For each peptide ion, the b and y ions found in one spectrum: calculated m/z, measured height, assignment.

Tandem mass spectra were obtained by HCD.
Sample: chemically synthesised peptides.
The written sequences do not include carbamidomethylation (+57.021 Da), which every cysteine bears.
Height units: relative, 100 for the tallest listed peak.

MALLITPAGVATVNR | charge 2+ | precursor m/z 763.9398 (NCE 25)
[203.0849, 11] b2+, [316.1689, 46] b3+, [429.2530, 46] b4+, [442.7511, 6] y9++, [493.2749, 5] y10++, [542.3371, 17] b5+, [560.3151, 4] y5+, [643.3848, 14] b6+, [662.9010, 3] y13++, [716.4050, 5] y7+,
[787.4421, 3] y8+, [884.4948, 100] y9+, [985.5425, 95] y10+, [1098.6266, 45] y11+, [1211.7107, 10] y12+

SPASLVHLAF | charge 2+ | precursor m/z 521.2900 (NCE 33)
[166.0863, 85] y1+, [185.0921, 100] b2+, [237.1234, 30] y2+, [256.1292, 40] b3+, [343.1612, 13] b4+, [346.6899, 58] b7++, [350.2130, 29] y6++, [403.2320, 25] b8++, [438.7505, 8] b9++, [456.2453, 7] b5+,
[477.7740, 67] y9++, [487.2664, 51] y4+, [555.3137, 15] b6+, [586.3348, 17] y5+, [699.4188, 7] y6+, [786.4509, 47] y7+, [805.4567, 9] b8+, [857.4880, 49] y8+, [876.4938, 6] b9+

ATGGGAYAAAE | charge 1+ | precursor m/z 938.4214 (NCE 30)
[290.1347, 36] y3+, [344.1565, 73] b5+, [415.1936, 63] b6+, [578.2569, 87] b7+, [649.2940, 100] b8+, [720.3311, 85] b9+

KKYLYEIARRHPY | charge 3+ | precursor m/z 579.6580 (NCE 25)
[129.1022, 40] b2++, [257.1972, 10] b2+, [279.1339, 4] y2+, [420.2605, 2] b3+, [456.7617, 8] y7++, [602.8147, 8] y9++, [659.3568, 18] y10++, [729.9200, 2] b11++, [740.8884, 100] y11++, [804.9359, 83] y12++,
[825.4505, 1] b6+